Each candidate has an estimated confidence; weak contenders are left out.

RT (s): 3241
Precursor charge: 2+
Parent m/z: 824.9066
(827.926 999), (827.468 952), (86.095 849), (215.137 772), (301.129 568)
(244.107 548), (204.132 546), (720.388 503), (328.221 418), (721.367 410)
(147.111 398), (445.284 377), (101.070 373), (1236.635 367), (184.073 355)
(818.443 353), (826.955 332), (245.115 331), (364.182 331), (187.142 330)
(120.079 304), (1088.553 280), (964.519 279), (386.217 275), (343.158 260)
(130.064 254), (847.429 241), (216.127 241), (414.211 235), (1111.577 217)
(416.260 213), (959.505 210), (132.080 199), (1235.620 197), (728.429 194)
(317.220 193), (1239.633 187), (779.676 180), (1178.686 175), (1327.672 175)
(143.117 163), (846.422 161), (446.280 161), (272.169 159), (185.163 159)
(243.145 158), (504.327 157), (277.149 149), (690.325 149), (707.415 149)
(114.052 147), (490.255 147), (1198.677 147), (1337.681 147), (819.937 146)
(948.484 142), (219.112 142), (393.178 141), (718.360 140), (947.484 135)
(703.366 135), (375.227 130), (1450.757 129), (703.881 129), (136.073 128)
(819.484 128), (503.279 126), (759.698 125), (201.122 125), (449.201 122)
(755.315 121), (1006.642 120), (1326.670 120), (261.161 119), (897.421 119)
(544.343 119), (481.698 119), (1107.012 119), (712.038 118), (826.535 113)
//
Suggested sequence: GWGLFEIQDIDLDK, probability 99%
Modified residues: none
Calculated mass: 1647.8144 Da
Precursor error: -9.6 ppm
Share of listed intensity explained: 27%
Backbone bonds with an ion: 10 of 13
Protein match: 4-vinyl reductase 4VR domain-containing protein (PP_0309, Q88R25)
Location: 92-105
Identified fragments:
y1	147.11
y3	375.23
y4	490.26
y6	718.36
y7	846.42
y8	959.51
y9	1088.55
y10	1235.62
y12^2	703.37
b2	244.11
b3	301.13
b4	414.21
b6	690.33
y2-NH3	245.12
a4	386.22
Imm-L/I	86.10
Imm-Q	101.07
Imm-F	120.08

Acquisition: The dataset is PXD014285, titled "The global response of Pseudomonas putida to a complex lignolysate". Sampled organism(s): Pseudomonas putida KT2440. Recorded for this sample: strain: KT2440; material: cell pellet; time: 10 hours. The peptides come from proteins digested with trypsin. The instrument in this experiment was 6550 iFunnel Q-TOF LC/MS.